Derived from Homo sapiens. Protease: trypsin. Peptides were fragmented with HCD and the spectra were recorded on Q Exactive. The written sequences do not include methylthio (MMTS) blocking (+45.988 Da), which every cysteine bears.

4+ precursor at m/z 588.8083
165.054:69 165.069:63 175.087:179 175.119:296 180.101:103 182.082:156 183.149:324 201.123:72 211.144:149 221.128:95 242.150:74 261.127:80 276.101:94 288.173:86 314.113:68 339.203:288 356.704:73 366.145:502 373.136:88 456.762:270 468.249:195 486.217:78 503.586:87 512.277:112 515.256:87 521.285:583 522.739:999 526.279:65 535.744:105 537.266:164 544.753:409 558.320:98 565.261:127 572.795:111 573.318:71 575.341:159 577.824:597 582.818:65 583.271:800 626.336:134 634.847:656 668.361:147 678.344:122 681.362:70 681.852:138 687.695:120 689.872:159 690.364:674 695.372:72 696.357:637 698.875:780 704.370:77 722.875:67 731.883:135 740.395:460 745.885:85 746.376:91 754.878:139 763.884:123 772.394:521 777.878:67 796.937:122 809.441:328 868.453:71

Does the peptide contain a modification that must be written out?
Yes, the peptide has oxidation on M8.

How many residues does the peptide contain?
It contains 19 residues.

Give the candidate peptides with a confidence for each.
  PLQEDILM(+15.99)QNIETVHPFRR | 0.99

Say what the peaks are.
175.12	y1
183.15	a2
201.12	internal TV
211.14	b2
242.15	internal LQ
261.13	internal LM(+15.99)
276.10	internal M(+15.99)Q
288.17	y4^2
339.20	b3
356.70	y5^2
373.14	internal QED
456.76	y7^2
468.25	b4
486.22	internal LQED
512.28	y8-H2O^2
521.29	y8^2
558.32	y4-NH3
565.26	b5-H2O
575.34	y4
577.82	y9^2
583.27	b5
626.34	y10-NH3^2
634.85	y10^2
668.36	a6
678.34	b6-H2O
689.87	y11-H2O^2
690.36	y11-NH3^2
695.37	y5-NH3
696.36	b6
698.88	y11^2
740.40	y12-CH4SO^2
763.88	y12-NH3^2
772.39	y12^2
809.44	b7

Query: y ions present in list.
y1, y4, y5, y7, y8, y9, y10, y11 and y12.